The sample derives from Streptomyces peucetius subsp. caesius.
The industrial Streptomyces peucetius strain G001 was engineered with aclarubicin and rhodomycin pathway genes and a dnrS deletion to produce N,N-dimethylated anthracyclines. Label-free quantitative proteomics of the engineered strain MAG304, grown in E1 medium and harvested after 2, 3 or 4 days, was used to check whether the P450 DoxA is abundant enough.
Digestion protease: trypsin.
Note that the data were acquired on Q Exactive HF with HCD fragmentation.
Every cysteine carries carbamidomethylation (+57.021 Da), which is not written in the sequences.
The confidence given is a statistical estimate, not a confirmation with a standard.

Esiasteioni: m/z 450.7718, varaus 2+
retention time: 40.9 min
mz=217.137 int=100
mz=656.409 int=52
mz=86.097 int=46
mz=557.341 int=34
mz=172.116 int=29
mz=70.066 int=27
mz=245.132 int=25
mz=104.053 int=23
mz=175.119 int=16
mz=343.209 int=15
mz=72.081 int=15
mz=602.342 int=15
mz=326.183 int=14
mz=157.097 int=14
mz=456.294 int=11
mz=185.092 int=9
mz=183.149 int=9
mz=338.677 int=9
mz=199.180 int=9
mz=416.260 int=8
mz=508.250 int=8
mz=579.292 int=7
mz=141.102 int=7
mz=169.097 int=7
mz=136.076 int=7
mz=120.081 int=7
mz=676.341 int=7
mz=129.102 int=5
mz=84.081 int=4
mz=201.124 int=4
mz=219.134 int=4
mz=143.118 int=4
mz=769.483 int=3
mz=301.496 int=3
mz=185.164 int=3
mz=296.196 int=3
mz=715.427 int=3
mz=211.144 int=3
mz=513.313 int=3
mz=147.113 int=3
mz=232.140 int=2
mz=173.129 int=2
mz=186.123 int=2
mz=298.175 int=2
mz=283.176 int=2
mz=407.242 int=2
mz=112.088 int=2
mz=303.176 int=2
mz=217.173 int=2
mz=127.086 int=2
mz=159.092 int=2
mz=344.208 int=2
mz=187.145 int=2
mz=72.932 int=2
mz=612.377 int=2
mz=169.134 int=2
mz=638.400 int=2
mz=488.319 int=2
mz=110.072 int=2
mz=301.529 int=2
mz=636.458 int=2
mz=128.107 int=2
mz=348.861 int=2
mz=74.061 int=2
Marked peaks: {"y1 +R": 175.12, "y3 +PA": 343.21, "y4 +L": 456.29, "y5 +T": 557.34, "y6 +V": 656.41, "b2 +MI": 245.13, "y6-H2O": 638.40, "a2": 217.14, "int PA-CO": 141.10, "int PA": 169.10, "int VT-CO": 173.13, "int LP-CO": 183.15, "int VT": 201.12, "int LP": 211.14, "Imm-P": 70.07, "Imm-V": 72.08, "Imm-T": 74.06, "Imm-L/I": 86.10, "Imm-M": 104.05, "Imm-R-NH3": 112.09}
What it could be:
* MIVTLPAR (0.99)
Calculated monoisotopic mass: 899.5263 Da
Mass error: +3.1 ppm
Explained intensity: 65%
Bond coverage: 5 of 7
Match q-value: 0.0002
Neutral mass: 899.529 Da
Order taken from the database: M1-I2, P6-A7
Apparently also in the isolation window: SPIWLQR (2+), giving b2 185.09, b3 298.18, y2 303.18, y3 416.26, y4 602.34, y5 715.43